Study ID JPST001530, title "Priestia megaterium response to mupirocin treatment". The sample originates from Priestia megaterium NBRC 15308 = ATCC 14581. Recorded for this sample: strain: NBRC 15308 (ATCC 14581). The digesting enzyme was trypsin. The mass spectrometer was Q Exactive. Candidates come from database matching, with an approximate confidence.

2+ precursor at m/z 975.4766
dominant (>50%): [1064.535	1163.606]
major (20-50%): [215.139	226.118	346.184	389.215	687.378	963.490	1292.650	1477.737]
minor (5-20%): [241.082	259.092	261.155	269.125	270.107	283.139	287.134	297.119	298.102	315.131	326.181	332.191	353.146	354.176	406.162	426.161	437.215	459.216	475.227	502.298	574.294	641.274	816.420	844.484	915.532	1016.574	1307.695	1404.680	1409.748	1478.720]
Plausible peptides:
  TLEEGQEVTFEIVEGNR [0.99]
Mods: none | Molecular formula: C83H132N22O32 | Error: +0.4 ppm | Bond coverage: 11 of 16 | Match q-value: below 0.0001 | Taxon: Priestia megaterium | Observed mass: 1948.939 Da
Annotation:
b2: 215.139
int EE-H2O: 241.082
int EE: 259.092
int EGQ-H2O: 297.119
int EGQ: 315.131
y3: 346.184
y4: 475.227
y5: 574.294
b6-NH3: 641.274
y6: 687.378
y7: 816.420
y8: 963.490
y9: 1064.535
y10: 1163.606
y11: 1292.650
y13: 1477.737